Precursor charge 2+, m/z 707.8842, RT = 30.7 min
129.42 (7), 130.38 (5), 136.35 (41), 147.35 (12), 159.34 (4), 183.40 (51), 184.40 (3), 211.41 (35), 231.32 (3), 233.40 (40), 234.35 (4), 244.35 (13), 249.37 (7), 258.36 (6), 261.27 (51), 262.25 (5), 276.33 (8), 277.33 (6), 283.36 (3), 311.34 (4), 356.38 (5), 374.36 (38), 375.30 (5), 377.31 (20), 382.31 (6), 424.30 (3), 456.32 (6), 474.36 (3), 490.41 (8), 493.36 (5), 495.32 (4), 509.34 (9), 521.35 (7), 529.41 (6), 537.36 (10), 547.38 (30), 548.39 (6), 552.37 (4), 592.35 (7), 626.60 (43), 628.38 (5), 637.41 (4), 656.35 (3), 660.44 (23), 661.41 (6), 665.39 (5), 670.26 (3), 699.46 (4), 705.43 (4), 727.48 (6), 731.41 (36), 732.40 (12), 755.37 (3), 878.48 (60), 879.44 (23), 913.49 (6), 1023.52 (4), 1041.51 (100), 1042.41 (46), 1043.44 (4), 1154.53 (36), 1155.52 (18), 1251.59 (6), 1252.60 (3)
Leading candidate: YPIYFALGLTEK [high]
Molecular formula: C70H103N13O18; Precursor mass error: -0.4 ppm; Backbone bonds with an ion: 11 of 11; Protein match: Integrator complex subunit 11 (IntS11, Q9VAH9); Protein positions: 263-274; Organism: Drosophila melanogaster; Residues the ladder does not order: none
Peak assignments:
129.42 7 unknown
130.38 5 unknown
136.35 41 unknown
147.35 12 y1
159.34 4 unknown
183.40 51 unknown
184.40 3 unknown
211.41 35 unknown
231.32 3 unknown
233.40 40 a2
234.35 4 unknown
244.35 13 unknown
249.37 7 unknown
258.36 6 y2-H2O
261.27 51 b2
262.25 5 unknown
276.33 8 y2
277.33 6 unknown
283.36 3 unknown
311.34 4 unknown
356.38 5 b3-H2O
374.36 38 b3
375.30 5 b3 isotope
377.31 20 y3
382.31 6 unknown
424.30 3 unknown
456.32 6 unknown
474.36 3 unknown
490.41 8 y4
493.36 5 unknown
495.32 4 unknown
509.34 9 a4
521.35 7 y9++
529.41 6 y5-H2O
537.36 10 b4
547.38 30 y5
548.39 6 y5 isotope
552.37 4 unknown
592.35 7 unknown
626.60 43 y11++
628.38 5 unknown
637.41 4 unknown
656.35 3 a5
660.44 23 y6
661.41 6 y6 isotope
665.39 5 unknown
670.26 3 unknown
699.46 4 unknown
705.43 4 unknown
727.48 6 a6
731.41 36 y7
732.40 12 y7 isotope
755.37 3 b6
878.48 60 y8
879.44 23 y8 isotope
913.49 6 unknown
1023.52 4 y9-H2O
1041.51 100 y9
1042.41 46 y9 isotope
1043.44 4 unknown
1154.53 36 y10
1155.52 18 y10 isotope
1251.59 6 unknown
1252.60 3 unknown

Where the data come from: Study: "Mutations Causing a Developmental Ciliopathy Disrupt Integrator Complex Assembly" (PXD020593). Species listed for the study: Drosophila melanogaster and Homo sapiens. Proteolysis was carried out with trypsin. Instrument: Orbitrap Fusion. The fragment scans are low resolution (about ±0.5 m/z).